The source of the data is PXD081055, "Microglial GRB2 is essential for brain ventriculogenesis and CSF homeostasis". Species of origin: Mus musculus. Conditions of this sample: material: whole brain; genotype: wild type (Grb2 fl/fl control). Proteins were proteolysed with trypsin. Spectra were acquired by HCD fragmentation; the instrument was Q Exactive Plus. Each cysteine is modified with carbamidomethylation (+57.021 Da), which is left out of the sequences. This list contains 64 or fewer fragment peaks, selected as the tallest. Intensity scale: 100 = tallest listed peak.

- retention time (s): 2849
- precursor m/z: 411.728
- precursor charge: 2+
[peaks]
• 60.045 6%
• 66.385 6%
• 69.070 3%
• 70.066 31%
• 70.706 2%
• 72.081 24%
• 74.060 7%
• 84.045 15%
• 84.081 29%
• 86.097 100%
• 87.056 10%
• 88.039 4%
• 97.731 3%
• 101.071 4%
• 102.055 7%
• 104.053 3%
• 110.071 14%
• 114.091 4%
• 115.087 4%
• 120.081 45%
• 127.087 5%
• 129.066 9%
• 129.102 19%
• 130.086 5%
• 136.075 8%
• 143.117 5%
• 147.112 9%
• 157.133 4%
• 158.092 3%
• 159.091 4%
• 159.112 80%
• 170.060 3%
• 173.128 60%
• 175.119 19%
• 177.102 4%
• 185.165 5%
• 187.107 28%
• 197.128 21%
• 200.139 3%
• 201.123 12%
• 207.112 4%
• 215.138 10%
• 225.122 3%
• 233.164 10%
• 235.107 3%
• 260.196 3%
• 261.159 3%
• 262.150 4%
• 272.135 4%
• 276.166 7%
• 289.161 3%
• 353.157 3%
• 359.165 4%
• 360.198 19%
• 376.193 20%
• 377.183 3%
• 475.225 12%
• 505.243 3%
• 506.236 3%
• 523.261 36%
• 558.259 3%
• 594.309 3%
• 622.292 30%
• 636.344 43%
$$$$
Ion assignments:
- 175.12: y1
- 289.16: y2
- 376.19: y3
- 523.26: y4
- 636.34: y5
- 187.11: b2
- 158.09: y1-17
- 272.14: y2-17
- 359.17: y3-17
- 506.24: y4-17
- 60.05: a1
- 159.11: a2
- 207.11: FS-28 internal
- 233.16: LF-28 internal
- 235.11: FS internal
- 261.16: LF internal
- 72.08: imm. V
- 86.10: imm. L/I
- 87.06: imm. N
- 120.08: imm. F
Candidate sequences:
- SVLFSNR - 99%
PTMs: none; Molecular formula: C36H59N11O11; Backbone bonds with an ion: 5 of 6; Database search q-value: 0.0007; Species: Mus musculus; Residues whose order the peaks leave open: S1-V2